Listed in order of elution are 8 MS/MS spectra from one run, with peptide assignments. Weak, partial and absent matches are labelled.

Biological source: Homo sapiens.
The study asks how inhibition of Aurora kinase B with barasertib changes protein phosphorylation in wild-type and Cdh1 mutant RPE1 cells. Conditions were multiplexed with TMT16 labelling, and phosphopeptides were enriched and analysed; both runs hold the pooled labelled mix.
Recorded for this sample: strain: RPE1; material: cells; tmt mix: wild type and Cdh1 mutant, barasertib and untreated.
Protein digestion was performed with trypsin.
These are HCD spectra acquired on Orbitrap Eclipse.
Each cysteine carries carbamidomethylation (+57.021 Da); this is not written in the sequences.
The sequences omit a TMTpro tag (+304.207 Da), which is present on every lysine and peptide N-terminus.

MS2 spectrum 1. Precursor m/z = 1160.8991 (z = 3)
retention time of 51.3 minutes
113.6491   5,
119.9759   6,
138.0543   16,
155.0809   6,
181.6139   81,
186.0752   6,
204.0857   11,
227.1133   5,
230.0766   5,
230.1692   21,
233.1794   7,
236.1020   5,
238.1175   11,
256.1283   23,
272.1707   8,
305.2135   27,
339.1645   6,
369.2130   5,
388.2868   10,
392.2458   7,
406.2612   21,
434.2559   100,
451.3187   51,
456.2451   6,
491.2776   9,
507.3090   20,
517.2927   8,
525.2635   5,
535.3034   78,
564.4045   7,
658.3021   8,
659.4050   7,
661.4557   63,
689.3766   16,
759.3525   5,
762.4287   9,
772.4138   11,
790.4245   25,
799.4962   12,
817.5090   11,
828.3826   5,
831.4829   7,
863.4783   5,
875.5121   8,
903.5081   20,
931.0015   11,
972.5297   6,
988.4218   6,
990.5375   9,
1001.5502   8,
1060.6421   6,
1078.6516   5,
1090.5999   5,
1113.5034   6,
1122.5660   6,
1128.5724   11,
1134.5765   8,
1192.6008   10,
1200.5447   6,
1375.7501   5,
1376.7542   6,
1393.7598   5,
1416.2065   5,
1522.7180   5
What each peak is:
m/z 434.26: b1
m/z 535.30: b2
m/z 661.46: y3
m/z 451.32: y1
m/z 305.21: whole tag
m/z 790.42: b5
m/z 256.13: internal TPG
m/z 406.26: a1
m/z 903.51: b6
m/z 507.31: a2
m/z 689.38: b4
m/z 238.12: internal TPG-H2O
m/z 931.00: y15-H3PO4^2
m/z 772.41: b5-H2O
m/z 817.51: y5-H3PO4
m/z 1192.60: b9
m/z 762.43: a5
m/z 990.54: b7
m/z 875.51: a6
m/z 517.29: b2-H2O
m/z 564.40: y2
m/z 1376.75: y10-H3PO4 13C
m/z 155.08: internal PG
m/z 972.53: b7-H2O
m/z 1060.64: y7-H3PO4
m/z 456.25: internal PGTLS
m/z 1522.72: b12
m/z 230.08: internal ND
m/z 369.21: internal PGTL
m/z 1375.75: y10-H3PO4
Candidate sequences:
* ETPGTLSSDTNDSGVELGEESRSS(+79.97)PLK, 60%
* ETPGTLSSDTNDS(+79.97)GVELGEESRSSPLK, 15%
* ETPGTLSSDTNDSGVELGEESRS(+79.97)SPLK, 15%
* ETPGTLSSDTNDSGVELGEES(+79.97)RSSPLK, 5%
Source protein: Transforming acidic coiled-coil-containing protein 1 (TACC1, O75410) | Species: Homo sapiens

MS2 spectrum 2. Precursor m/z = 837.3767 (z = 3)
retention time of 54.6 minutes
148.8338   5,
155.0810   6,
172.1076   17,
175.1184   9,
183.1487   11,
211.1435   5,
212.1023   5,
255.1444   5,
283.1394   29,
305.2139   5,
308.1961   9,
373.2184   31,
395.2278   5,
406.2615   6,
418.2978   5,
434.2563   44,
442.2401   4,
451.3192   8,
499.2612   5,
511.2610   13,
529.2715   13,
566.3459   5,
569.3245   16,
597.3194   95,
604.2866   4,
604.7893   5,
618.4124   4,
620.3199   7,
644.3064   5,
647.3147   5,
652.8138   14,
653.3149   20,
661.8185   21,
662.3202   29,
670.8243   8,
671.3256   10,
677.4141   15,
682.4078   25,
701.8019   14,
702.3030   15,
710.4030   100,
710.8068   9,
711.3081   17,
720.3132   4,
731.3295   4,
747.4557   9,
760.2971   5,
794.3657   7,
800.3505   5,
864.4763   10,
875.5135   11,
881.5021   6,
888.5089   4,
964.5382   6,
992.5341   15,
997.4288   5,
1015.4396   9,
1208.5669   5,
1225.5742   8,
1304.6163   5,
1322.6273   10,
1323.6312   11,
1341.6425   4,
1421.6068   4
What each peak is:
m/z 710.40: b3
m/z 597.32: b2
m/z 434.26: b1
m/z 373.22: y3
m/z 283.14: internal PGQ
m/z 682.41: a3
m/z 569.32: a2
m/z 992.53: b6
m/z 529.27: y5-H3PO4
m/z 183.15: internal IP-CO
m/z 864.48: b5
m/z 710.81: y13-H3PO4^2
m/z 308.20: internal PPL
m/z 175.12: y1
m/z 155.08: internal PG
m/z 964.54: a6
m/z 406.26: a1
m/z 211.14: internal IP
m/z 305.21: whole tag
m/z 395.23: internal PPLS
m/z 442.24: y4-H3PO4
m/z 731.33: y7-H3PO4
Candidate sequences:
* EYIPGQPPLSQS(+79.97)SDSS(+79.97)PTR, 65%
* EYIPGQPPLS(+79.97)QSSDSS(+79.97)PTR, 25%
Source protein: Bifunctional glutamate/proline--tRNA ligase (EPRS1, P07814) | Species: Homo sapiens

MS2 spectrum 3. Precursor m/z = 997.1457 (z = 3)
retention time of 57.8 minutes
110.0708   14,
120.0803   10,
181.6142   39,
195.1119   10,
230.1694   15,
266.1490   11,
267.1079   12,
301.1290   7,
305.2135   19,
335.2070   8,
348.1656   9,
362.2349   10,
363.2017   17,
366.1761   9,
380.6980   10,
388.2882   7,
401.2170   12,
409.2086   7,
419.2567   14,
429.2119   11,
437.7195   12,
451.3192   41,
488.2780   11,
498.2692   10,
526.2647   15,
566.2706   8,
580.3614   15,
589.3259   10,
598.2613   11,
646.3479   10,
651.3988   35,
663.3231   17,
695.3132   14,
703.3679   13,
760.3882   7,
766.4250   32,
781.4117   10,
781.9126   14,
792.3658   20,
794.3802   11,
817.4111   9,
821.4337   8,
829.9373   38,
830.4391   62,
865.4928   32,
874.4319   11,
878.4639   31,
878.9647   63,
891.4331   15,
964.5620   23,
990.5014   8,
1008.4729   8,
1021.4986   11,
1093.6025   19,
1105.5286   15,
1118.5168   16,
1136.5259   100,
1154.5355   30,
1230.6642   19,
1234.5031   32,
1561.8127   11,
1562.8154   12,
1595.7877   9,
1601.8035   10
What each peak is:
m/z 1136.53: b11-H3PO4
m/z 878.96: y13^2 13C
m/z 830.44: y12^2 13C
m/z 451.32: y1
m/z 829.94: y12^2
m/z 651.40: y3
m/z 1234.50: b11
m/z 865.49: y5
m/z 766.43: y4
m/z 878.46: y13^2
m/z 964.56: y6
m/z 305.21: whole tag
m/z 1230.66: y8
m/z 1093.60: y7
m/z 663.32: internal PPPAYH
m/z 363.20: internal PPPA
m/z 526.26: internal PPPAY
m/z 580.36: y2
m/z 419.26: b2
m/z 110.07: imm(H)
m/z 695.31: internal PPAYHE
m/z 781.91: y11^2 13C
m/z 703.37: b6-H3PO4
m/z 267.11: internal HE
m/z 1562.82: y11 13C
m/z 488.28: b3-H3PO4
m/z 874.43: b9-H3PO4
m/z 1561.81: y11
m/z 1021.50: b10-H3PO4
m/z 429.21: internal PPAY
m/z 266.15: internal PPA
m/z 598.26: internal PAYHE
m/z 195.11: internal PP
m/z 362.23: b1
m/z 120.08: imm(F)
m/z 589.33: b4-H3PO4
m/z 646.35: b5-H3PO4
m/z 781.41: y11^2
m/z 817.41: b8-H3PO4
m/z 348.17: internal HEV-H2O
m/z 366.18: internal HEV
m/z 566.27: internal PPAYH
m/z 301.13: internal YH
m/z 760.39: b7-H3PO4
Candidate sequences:
* GGS(+79.97)TGGGGGFDPPPAYHEVVDAEK, 85%
* GGST(+79.97)GGGGGFDPPPAYHEVVDAEK, 15%
Chemical formula: C116[13C]14H196N29[15N]4O45P | Monoisotopic mass: 2988.4152 Da | Source protein: Ubiquitin carboxyl-terminal hydrolase 24 (USP24, Q9UPU5) | Species: Homo sapiens

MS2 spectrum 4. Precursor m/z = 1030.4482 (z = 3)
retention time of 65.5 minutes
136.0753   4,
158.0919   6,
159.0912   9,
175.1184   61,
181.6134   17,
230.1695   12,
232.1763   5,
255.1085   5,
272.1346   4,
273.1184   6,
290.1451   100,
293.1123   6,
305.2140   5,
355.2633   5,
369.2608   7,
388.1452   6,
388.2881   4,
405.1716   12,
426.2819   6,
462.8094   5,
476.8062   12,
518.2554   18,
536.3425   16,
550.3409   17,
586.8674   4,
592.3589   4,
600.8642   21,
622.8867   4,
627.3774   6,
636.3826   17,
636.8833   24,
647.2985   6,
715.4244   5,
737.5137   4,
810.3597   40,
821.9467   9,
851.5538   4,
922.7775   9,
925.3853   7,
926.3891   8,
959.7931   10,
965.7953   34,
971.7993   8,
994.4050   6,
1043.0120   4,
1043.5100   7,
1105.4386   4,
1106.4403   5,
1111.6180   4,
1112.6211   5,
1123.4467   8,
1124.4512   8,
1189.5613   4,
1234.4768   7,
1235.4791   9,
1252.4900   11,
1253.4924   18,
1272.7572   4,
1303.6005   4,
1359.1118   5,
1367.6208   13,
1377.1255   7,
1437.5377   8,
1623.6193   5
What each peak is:
m/z 290.15: y2
m/z 175.12: y1
m/z 810.36: y6
m/z 636.88: b6^2 13C
m/z 600.86: b5^2
m/z 518.26: y4
m/z 636.38: b6^2
m/z 550.34: b4^2
m/z 476.81: b3^2
m/z 405.17: y3
m/z 1252.49: y10-H3PO4
m/z 159.09: imm(W)
m/z 926.39: y7 13C
m/z 1124.45: y9-H3PO4 13C
m/z 1123.45: y9-H3PO4
m/z 369.26: b1^2
m/z 925.39: y7
m/z 273.12: y2-NH3
m/z 627.38: b6-H2O^2
m/z 388.15: y3-NH3
m/z 994.41: y8-H3PO4
m/z 647.30: y5
m/z 426.28: b2^2
m/z 293.11: internal YE
m/z 158.09: y1-NH3
m/z 305.21: whole tag
m/z 851.55: b2
m/z 737.51: b1
m/z 136.08: imm(Y)
m/z 272.13: y2-H2O
Candidate sequences:
* KNTFTAWS(+79.97)DEES(+79.97)DYEIDDR, 98%
Chemical formula: C115[13C]14H193N27[15N]4O52P2 | Monoisotopic mass: 3088.3237 Da | Source protein: La-related protein 1 (LARP1, Q6PKG0) | Species: Homo sapiens

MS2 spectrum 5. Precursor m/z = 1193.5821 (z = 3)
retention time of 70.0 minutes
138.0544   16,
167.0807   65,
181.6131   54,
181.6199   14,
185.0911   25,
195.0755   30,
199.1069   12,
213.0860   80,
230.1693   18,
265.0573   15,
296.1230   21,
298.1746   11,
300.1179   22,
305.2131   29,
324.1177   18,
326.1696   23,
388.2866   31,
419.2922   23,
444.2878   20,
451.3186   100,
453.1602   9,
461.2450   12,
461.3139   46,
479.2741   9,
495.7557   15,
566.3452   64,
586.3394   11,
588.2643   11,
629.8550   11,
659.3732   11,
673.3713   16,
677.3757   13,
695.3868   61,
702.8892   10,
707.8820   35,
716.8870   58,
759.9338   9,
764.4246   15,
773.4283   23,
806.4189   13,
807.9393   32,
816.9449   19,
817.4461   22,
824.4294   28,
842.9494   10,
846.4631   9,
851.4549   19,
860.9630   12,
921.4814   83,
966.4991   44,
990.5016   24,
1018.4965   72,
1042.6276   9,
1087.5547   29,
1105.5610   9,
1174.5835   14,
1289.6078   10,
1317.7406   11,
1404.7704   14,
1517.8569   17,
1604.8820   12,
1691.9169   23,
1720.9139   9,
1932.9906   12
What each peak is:
m/z 451.32: y1
m/z 921.48: y5
m/z 213.09: internal PD
m/z 167.08: internal PS-H2O
m/z 566.35: y2
m/z 695.39: y3
m/z 716.89: b11^2
m/z 461.31: b1
m/z 966.50: b16^2
m/z 707.88: b11-H2O^2
m/z 807.94: b13-H2O^2
m/z 1087.55: y7-H3PO4
m/z 305.21: whole tag
m/z 824.43: y4
m/z 185.09: internal PS
m/z 990.50: y6-H3PO4
m/z 773.43: b12^2
m/z 326.17: internal PDI
m/z 300.12: internal SPD
m/z 817.45: b13^2 13C
m/z 816.94: b13^2
m/z 851.45: b14-H2O^2
m/z 673.37: b10^2
m/z 265.06: internal PS(+79.97)
m/z 495.76: y6-H3PO4^2
m/z 764.42: b12-H2O^2
m/z 1174.58: y8-H3PO4
m/z 806.42: y4-H2O
m/z 677.38: y3-H2O
m/z 461.25: y5^2
m/z 588.26: internal PDIFD
m/z 629.86: b9^2
m/z 586.34: b8^2
m/z 1289.61: y9-H3PO4
m/z 479.27: b6^2
Candidate sequences:
* RPPSQSLTSSSLSSPDIFDSPS(+79.97)PEEDK, 80%
* RPPSQSLTSSSLSSPDIFDS(+79.97)PSPEEDK, 20%
Source protein: SH3 domain-containing kinase-binding protein 1 (SH3KBP1, Q96B97) | Species: Homo sapiens

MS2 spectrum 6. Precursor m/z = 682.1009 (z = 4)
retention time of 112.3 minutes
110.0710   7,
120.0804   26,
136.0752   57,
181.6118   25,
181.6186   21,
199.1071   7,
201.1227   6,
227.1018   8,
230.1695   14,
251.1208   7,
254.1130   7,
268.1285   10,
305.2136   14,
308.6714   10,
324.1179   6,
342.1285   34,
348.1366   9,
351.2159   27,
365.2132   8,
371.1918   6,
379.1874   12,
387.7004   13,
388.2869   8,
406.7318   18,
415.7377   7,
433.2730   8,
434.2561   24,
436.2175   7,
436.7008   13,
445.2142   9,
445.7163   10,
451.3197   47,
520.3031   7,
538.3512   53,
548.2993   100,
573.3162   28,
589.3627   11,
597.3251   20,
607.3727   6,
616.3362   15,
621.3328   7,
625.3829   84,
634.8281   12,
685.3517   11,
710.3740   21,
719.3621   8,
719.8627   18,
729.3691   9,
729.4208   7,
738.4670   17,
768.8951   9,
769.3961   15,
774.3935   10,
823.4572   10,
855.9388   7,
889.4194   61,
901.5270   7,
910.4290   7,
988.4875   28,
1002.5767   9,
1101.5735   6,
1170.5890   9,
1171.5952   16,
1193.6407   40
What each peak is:
m/z 548.30: b2
m/z 625.38: y3
m/z 889.42: b5
m/z 136.08: imm(Y)
m/z 538.35: y2
m/z 451.32: y1
m/z 342.13: internal PED
m/z 988.49: b6
m/z 434.26: b1
m/z 738.47: y4
m/z 305.21: whole tag
m/z 774.39: b4
m/z 1170.59: b8-H3PO4
m/z 1002.58: y6
m/z 227.10: internal PE
m/z 520.30: a2
m/z 901.53: y5
m/z 199.11: internal PT
m/z 1101.57: b7
m/z 607.37: y3-H2O
m/z 201.12: internal LS
m/z 324.12: internal PED-H2O
Candidate sequences:
* ENPEDVLS(+79.97)PTSVATYLSSK, 45%
* ENPEDVLSPTS(+79.97)VATYLSSK, 30%
* ENPEDVLSPT(+79.97)SVATYLSSK, 20%
Source protein: CDK5 regulatory subunit-associated protein 2 (CDK5RAP2, Q96SN8) | Species: Homo sapiens

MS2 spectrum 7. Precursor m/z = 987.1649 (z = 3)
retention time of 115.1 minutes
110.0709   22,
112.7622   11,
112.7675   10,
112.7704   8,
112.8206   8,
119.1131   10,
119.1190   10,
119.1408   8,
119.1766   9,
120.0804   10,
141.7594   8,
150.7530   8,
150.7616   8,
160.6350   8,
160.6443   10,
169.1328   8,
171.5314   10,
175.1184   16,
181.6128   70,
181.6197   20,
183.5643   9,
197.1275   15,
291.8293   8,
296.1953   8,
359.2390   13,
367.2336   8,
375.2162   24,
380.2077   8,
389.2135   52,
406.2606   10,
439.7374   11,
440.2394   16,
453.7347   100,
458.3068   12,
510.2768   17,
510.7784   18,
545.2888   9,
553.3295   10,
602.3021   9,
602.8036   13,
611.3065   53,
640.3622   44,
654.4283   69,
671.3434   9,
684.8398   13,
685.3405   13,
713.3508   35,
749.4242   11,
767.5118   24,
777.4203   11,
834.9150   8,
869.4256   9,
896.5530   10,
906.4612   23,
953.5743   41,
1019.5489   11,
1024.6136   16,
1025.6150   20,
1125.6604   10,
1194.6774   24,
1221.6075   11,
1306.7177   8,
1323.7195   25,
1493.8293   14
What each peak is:
m/z 453.73: b5^2
m/z 654.43: y6
m/z 611.31: b8^2
m/z 389.21: b4^2
m/z 640.36: b3
m/z 953.57: y9
m/z 713.35: b10^2
m/z 1323.72: y13-H3PO4
m/z 767.51: y7
m/z 1194.68: y12-H3PO4
m/z 906.46: b5
m/z 110.07: imm(H)
m/z 1025.62: y10 13C
m/z 510.78: b6^2 13C
m/z 510.28: b6^2
m/z 175.12: y1
m/z 1024.61: y10
m/z 197.13: internal PV
m/z 1493.83: y15-H3PO4
m/z 685.34: b9^2 13C
m/z 684.84: b9^2
m/z 602.80: b8-H2O^2 13C
m/z 359.24: y3
m/z 458.31: y4
m/z 749.42: a4
m/z 1221.61: b8
m/z 1019.55: b6
m/z 777.42: b4
m/z 553.33: b2
m/z 896.55: y8
m/z 1125.66: y11
m/z 406.26: b1
m/z 120.08: imm(F)
m/z 602.30: b8-H2O^2
m/z 169.13: internal PV-CO
m/z 367.23: internal PVVA
m/z 296.20: internal PVV
m/z 380.21: b4-H2O^2
Candidate sequences:
* TFSHELSDFGLES(+79.97)TAGEIPVVAIR, 95%
Chemical formula: C123[13C]7H205N30[15N]2O44P | Monoisotopic mass: 2958.4701 Da | Source protein: Protein disulfide-isomerase A3 (PDIA3, P30101) | Species: Homo sapiens

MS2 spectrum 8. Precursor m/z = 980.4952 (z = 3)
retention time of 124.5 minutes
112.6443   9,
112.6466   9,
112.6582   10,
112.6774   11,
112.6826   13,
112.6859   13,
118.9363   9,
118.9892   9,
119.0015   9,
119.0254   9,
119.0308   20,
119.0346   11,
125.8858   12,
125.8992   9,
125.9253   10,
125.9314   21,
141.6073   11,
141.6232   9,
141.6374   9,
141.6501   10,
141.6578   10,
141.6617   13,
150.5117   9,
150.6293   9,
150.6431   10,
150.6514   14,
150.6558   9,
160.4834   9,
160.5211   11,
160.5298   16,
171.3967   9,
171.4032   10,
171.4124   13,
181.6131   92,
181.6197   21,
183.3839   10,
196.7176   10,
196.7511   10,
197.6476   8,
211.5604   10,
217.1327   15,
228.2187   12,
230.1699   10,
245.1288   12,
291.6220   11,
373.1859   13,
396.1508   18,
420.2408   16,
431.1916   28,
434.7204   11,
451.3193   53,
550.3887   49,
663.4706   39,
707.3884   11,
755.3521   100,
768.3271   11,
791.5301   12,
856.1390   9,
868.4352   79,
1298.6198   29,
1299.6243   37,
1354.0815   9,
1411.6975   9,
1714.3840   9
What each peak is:
m/z 755.35: b4
m/z 868.44: b5
m/z 451.32: y1
m/z 550.39: y2
m/z 663.47: y3
m/z 1299.62: b9 13C
m/z 1298.62: b9
m/z 431.19: internal PFAD
m/z 420.24: b1
m/z 373.19: internal PFQ
m/z 791.53: y4
m/z 1411.70: b10
Candidate sequences:
* DYGDLPFADIPNDS(+79.97)PFQIVK, 90%
Chemical formula: C120[13C]14H202N25[15N]4O42P | Monoisotopic mass: 2938.4651 Da | Source protein: Arginase-1 (ARG1, P05089) | Species: Homo sapiens